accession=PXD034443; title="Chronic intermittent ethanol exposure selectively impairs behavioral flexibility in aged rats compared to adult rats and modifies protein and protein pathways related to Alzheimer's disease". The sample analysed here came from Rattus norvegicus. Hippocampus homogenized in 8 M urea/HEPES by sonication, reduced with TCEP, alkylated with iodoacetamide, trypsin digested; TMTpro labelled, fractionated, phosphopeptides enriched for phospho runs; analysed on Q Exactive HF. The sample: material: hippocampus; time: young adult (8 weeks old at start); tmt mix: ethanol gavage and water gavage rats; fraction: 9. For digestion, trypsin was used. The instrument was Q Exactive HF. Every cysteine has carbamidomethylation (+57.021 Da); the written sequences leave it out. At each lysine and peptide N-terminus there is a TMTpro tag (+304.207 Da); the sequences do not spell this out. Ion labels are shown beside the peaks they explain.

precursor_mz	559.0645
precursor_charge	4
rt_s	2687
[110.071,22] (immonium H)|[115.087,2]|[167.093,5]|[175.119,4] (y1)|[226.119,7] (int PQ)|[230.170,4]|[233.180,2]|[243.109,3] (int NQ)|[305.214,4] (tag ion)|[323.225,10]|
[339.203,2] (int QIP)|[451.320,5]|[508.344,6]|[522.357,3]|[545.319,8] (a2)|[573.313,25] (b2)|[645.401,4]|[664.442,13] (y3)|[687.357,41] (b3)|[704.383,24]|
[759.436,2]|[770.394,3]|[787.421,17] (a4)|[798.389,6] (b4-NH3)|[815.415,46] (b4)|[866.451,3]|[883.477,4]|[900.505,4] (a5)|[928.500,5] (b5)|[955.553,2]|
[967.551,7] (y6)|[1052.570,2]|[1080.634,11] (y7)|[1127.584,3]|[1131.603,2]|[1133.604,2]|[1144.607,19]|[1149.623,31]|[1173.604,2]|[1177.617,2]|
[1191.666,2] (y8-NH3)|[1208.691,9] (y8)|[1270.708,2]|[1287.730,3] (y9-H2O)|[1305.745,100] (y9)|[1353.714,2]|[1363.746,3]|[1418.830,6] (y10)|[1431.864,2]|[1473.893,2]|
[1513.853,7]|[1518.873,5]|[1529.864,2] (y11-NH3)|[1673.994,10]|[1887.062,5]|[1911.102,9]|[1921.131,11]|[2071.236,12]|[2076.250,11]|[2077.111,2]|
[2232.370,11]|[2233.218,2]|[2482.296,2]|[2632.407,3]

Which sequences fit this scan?
MHNQIPQITSDGKR
Match confidence: very strong, 99%

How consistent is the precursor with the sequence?
From the calculated m/z, 559.0646, an error of -0.2 ppm follows.

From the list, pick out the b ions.
b2, b3, b4 and b5.

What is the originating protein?
ATP-dependent RNA helicase DDX1 (Ddx1, Q641Y8), residues 387 to 400.

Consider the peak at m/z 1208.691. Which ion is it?
m/z 1208.691: y8, the last 8 residues (QITSDGKR), charge 1+.